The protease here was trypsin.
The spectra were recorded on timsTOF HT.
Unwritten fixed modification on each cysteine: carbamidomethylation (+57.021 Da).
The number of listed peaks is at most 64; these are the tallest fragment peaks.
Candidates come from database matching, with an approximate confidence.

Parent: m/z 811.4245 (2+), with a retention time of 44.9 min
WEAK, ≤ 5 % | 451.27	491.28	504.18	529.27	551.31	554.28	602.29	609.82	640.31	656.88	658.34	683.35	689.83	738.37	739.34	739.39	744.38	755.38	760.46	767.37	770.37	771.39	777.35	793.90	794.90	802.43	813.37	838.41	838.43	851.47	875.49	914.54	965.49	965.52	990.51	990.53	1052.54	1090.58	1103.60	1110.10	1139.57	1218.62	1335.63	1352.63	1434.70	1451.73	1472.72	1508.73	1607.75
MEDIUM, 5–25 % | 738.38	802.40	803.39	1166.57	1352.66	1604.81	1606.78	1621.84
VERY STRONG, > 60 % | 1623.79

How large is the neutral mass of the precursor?
Using (m/z − 1.00728) × 2, the mass is 1620.834 Da.

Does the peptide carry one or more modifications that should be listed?
Reportable modification: yes; deamidation on Q10.

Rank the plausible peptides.
IGVWNSNIGQ(+0.98)TIYR (confidence 95%)

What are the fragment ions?
451.27: y3, 640.31: b6-NH3, 738.38: y6, 771.39: b7, 802.43: prec-H2O^2+, 851.47: y7, 965.49: y8, 1052.54: y9, 1166.57: y10, 1335.63: y11-NH3, 1352.66: y11, 1434.70: y12-NH3, 1451.73: y12, 1508.73: y13, 1621.84: prec

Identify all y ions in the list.
y3, y6, y7, y8, y9, y10, y11, y12 and y13.